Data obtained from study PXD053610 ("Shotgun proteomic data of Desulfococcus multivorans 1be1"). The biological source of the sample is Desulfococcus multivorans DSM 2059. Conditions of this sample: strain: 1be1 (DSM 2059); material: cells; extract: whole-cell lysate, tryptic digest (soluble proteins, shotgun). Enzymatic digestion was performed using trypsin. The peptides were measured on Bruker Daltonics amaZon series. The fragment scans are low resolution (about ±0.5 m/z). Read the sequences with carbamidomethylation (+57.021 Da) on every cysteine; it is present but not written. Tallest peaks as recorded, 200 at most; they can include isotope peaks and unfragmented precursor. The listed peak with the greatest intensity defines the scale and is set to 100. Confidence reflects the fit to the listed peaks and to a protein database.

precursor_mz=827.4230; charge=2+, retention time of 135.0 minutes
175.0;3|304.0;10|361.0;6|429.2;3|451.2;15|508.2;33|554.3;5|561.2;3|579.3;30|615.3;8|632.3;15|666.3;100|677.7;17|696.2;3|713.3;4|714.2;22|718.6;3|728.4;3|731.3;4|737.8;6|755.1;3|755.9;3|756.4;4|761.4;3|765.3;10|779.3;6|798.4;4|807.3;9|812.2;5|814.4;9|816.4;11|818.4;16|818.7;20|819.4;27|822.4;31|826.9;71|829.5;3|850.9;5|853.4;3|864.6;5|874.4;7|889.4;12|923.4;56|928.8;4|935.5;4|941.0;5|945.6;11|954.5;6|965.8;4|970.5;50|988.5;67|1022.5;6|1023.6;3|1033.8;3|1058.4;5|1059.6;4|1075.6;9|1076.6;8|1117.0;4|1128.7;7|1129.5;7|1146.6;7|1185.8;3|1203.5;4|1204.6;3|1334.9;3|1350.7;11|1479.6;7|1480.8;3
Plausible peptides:
* SLVSNMVTGVSAGFER - 99%
PTMs: none; Theoretical neutral mass: 1652.8192 Da; Mass error: +7.4 ppm; Explained intensity: 71%; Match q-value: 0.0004; Protein: Large ribosomal subunit protein uL6 (rplF, S7T9E0); Measured neutral mass: 1652.831 Da
Peak annotations:
y1: 175.0
y2: 304.0
y3: 451.2
y4: 508.2
y5-H2O: 561.2
y5: 579.3
b6-NH3: 615.3
b6: 632.3
y6: 666.3
y13++: 677.7
b7-H2O: 713.3
b7-NH3: 714.2
b7: 731.3
y7: 765.3
b8-H2O: 814.4
prec-H2O++: 818.7
prec-NH3++: 819.4
y8: 822.4
b9: 889.4
y9: 923.4
b10-H2O: 970.5
b10: 988.5
y10: 1022.5
y10 isotope: 1023.6
b11: 1075.6
b12-H2O: 1128.7
b12-NH3: 1129.5
b12: 1146.6
b13: 1203.5
b13 isotope: 1204.6
b14: 1350.7
b15: 1479.6
b15 isotope: 1480.8